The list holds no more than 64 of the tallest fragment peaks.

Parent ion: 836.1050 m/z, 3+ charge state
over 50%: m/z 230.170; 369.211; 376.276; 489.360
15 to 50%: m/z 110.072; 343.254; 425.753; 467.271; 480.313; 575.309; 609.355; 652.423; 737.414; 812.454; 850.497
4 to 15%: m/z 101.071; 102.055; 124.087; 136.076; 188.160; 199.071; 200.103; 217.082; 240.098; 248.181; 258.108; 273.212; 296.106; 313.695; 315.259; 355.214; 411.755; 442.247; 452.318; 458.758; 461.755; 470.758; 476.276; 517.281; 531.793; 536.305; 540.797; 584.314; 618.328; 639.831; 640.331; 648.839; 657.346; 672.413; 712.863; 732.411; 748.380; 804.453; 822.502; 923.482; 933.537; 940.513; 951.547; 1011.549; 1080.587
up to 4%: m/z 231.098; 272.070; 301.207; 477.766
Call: [TMT6plex]-LHEQLTESEQAAQC[Carbamidomethyl]YIK[TMT6plex] [99%]
Mods: a TMT 6/10/11-plex tag on the N-terminus, carbamidomethylation on C14 and a TMT 6/10/11-plex tag on K17
Calculated mass: 2505.2939 Da
Assignments:
101.071  Q immonium
102.055  E immonium
110.072  H immonium
136.076  Y immonium
199.071  int. ES-H2O
200.103  int. QA
217.082  int. ES
230.170  cleaved tag
231.098  int. TE
240.098  int. EQ-H2O
258.108  int. EQ
315.259  a1
343.254  b1
369.211  b4(2+)
376.276  y1
425.753  b5(2+)
452.318  a2
467.271  b6-H2O(2+)
470.758  y5(2+)
476.276  b6(2+)
480.313  b2
489.360  y2
531.793  b7-H2O(2+)
540.797  b7(2+)
575.309  b8-H2O(2+)
584.314  b8(2+)
609.355  b3
639.831  b9-H2O(2+)
640.331  b9-H2O(2+) iso1
648.839  b9(2+)
652.423  y3
712.863  b10(2+)
737.414  b4
748.380  b11(2+)
812.454  y4
822.502  a5
850.497  b5
923.482  y5-NH3
933.537  b6-H2O
940.513  y5
951.547  b6
1011.549  y6
1080.587  b7

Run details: The sample was taken from Mus musculus. Conditions of this sample: strain: C57BL/6 background; material: tibialis anterior muscle; health: mixed: healthy and Duchenne muscular dystrophy models; multiplexed genotypes: wild type, mdx, mdx52 (3 mice each); fraction: IEF fraction 68. enzyme=trypsin. Spectra were recorded on Q Exactive using HCD fragmentation.